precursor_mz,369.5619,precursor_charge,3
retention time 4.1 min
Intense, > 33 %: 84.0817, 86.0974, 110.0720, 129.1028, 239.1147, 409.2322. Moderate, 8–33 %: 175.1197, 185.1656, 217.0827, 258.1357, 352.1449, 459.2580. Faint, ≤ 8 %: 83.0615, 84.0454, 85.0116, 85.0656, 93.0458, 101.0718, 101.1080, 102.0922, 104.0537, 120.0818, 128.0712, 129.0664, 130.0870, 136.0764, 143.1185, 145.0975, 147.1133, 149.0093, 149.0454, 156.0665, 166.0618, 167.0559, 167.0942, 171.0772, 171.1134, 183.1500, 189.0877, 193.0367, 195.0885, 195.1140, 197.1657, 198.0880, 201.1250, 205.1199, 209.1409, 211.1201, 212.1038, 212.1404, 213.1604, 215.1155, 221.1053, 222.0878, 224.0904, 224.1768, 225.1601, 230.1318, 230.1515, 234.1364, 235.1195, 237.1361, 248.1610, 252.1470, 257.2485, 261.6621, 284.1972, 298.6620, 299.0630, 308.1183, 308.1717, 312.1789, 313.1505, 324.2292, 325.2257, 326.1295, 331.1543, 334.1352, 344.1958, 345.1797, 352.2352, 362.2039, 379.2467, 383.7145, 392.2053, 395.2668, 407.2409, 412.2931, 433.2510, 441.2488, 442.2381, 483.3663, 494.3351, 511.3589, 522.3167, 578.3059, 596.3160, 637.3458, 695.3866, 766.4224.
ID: KLVAVHPNTK (0.99)
Mods: none | Molecular formula: C50H87N15O13 | Theoretical neutral mass: 1105.6608 Da | Bond coverage: 8 of 9 | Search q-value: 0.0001 | Source protein: Cytochrome c family protein (KsCSTR_29640, Q1Q5N8) | Protein's organism: Kuenenia stuttgartiensis | Stretches of unproven order: K1-L2
Fragment annotation:
imm K-NH3 84.0817
imm L/I 86.0974
a(1) 101.1080
imm H 110.0720
y(1)-H2O 129.1028
y(1)-NH3 130.0870
y(1) 147.1133
b(2)-H2O 224.1768
b(2)-NH3 225.1601
y(4)^2 230.1318
y(2)-H2O 230.1515
y(2) 248.1610
int(LVA) 284.1972
y(5)^2 298.6620
int(AVH) 308.1717
int(PNT) 313.1505
b(3)-NH3 324.2292
y(3)-H2O 344.1958
y(3)-NH3 345.1797
y(3) 362.2039
y(7)^2 383.7145
b(4)-NH3 395.2668
int(VAVH) 407.2409
b(4) 412.2931
y(8)^2 433.2510
y(4)-H2O 441.2488
y(4) 459.2580
a(5) 483.3663
b(5)-NH3 494.3351
b(5) 511.3589
y(5)-H2O 578.3059
y(5) 596.3160
y(6) 695.3866
y(7) 766.4224

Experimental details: Organisms in this study: Candidatus Kuenenia stuttgartensis and Candidatus Brocadia sapporoensis. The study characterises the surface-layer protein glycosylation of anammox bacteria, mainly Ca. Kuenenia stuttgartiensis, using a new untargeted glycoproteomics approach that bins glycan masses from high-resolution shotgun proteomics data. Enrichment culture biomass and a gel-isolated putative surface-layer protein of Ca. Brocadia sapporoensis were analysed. Recorded for this sample: material: enrichment culture biomass. The protein sample was treated with trypsin for digestion. Precursors were fragmented using HCD; instrument: Q Exactive.